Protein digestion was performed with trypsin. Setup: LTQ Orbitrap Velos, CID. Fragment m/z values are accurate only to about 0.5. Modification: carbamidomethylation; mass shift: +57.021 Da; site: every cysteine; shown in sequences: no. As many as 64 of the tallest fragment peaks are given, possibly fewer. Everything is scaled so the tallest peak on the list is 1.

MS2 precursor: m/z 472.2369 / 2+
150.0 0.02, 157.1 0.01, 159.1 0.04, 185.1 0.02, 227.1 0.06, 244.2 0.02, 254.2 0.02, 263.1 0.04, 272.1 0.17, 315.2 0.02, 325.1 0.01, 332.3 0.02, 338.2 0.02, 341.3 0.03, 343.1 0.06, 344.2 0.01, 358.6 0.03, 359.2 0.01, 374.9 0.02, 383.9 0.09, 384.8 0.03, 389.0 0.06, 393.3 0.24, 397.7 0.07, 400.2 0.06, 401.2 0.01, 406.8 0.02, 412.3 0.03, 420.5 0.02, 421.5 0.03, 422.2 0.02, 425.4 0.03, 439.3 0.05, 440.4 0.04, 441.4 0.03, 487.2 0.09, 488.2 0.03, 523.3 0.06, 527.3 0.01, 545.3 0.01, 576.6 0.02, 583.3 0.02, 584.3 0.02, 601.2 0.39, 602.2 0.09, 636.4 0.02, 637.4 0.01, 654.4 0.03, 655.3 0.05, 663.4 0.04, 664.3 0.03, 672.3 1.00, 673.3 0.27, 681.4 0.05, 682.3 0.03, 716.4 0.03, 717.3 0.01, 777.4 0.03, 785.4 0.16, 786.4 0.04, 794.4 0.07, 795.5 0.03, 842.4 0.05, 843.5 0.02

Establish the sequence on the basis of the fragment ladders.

Charge 2+ and m/z 472.2369 put the neutral mass of the precursor at 942.459 Da.

From the C-terminus, the y series, with water plus one proton (19.018) as its origin:
y1 150.0: +131.0 = M
y2 263.1: +113.1 = L/I
y3 400.2: +137.1 = H
y4 487.2: +87.0 = S
y5 601.2: +114.0 = N
y6 672.3: +71.1 = A
y7 785.4: +113.1 = L/I
y8 842.4: +57.0 = G
The whole peptide (MH+) lies 101.1 above the last y ion, matching T

The b-ion series, read from the N-terminus, with a start of 1.007 (one proton):
b2 159.1: +158.1 = a gap consistent with A + S, or G + T
b3 272.1: +113.0 = L/I
b4 343.1: +71.0 = A
b(n) 681.4: +338.3 = residues left unassigned
b(n) 794.4: +113.0 = L/I
From the final b ion to the full peptide (MH+, water subtracted): 131.1 = M

The match is the peptide TGIANSHLM. Its calculated mass is 942.459 Da. The ladders do not distinguish L from I.

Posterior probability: 95%
Annotated peaks: 150.0 -> y1+, 159.1 -> b2+, 254.2 -> b3-H2O+, 263.1 -> y2+, 272.1 -> b3+, 315.2 -> a4+, 343.1 -> b4+, 393.3 -> y7++, 400.2 -> y3+, 401.2 -> y3+ isotope, 439.3 -> b5-H2O+, 487.2 -> y4+, 488.2 -> y4+ isotope, 601.2 -> y5+, 602.2 -> y5+ isotope, 654.4 -> y6-H2O+, 655.3 -> y6-NH3+, 663.4 -> b7-H2O+, 672.3 -> y6+, 673.3 -> y6+ isotope, 681.4 -> b7+, 682.3 -> b7+ isotope, 777.4 -> b8-NH3+, 785.4 -> y7+, 786.4 -> y7+ isotope, 794.4 -> b8+, 795.5 -> b8+ isotope, 842.4 -> y8+, 843.5 -> y8+ isotope